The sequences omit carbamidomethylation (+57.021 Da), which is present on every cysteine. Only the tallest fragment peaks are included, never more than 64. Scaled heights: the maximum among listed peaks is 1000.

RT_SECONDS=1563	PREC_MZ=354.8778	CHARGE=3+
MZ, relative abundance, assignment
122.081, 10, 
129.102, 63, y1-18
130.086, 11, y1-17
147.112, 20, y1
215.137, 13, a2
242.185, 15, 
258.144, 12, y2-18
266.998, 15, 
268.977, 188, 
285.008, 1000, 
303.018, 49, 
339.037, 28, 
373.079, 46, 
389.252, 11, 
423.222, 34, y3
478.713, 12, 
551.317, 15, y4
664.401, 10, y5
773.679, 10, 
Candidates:
- IEGVIKFEK	highly likely
Mods: none; Monoisotopic mass: 1061.6121 Da; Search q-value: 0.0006; Precursor neutral mass: 1061.612 Da

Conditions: The digest was prepared with trypsin. The measurements used Orbitrap Fusion Lumos as the mass spectrometer and HCD for fragmentation.